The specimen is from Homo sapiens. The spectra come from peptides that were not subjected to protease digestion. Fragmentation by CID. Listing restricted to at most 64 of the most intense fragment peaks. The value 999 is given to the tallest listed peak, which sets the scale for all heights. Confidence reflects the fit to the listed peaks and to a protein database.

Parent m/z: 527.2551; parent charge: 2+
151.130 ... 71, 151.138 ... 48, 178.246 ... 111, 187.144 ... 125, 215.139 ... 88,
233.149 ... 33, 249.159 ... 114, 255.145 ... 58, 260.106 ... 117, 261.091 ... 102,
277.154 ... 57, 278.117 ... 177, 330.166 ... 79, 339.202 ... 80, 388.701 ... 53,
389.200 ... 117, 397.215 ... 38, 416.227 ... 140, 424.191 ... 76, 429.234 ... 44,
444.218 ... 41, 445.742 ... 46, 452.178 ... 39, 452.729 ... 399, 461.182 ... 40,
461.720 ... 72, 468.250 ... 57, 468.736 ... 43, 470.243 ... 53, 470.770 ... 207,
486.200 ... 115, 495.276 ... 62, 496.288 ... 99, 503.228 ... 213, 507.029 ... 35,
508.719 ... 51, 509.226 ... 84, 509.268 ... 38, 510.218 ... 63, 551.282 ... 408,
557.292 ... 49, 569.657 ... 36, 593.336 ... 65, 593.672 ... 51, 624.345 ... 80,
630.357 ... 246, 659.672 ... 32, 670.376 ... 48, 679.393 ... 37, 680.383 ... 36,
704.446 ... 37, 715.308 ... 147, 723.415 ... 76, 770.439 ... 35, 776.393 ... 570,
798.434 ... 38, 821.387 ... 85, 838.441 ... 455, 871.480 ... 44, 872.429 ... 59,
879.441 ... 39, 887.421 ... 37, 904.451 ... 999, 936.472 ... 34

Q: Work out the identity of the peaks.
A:
278.117: y2 +QM
503.228: y4 +PQ
715.308: y6 +PD
339.202: b3 +LPQ
551.282: b5 +PD
776.393: b7 +PQ
904.451: b8 +Q
260.106: y2-H2O
261.091: y2-NH3
486.200: y4-NH3
887.421: b8-NH3

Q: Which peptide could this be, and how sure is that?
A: LPQPDPQQM 99%

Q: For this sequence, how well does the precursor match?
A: Calculated m/z 527.2553 implies an error of -0.4 ppm.

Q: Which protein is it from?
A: Ubiquitin-like modifier-activating enzyme 7 (UBA7, P41226), residues 757 to 765.

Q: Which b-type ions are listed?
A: b3, b5, b7 and b8.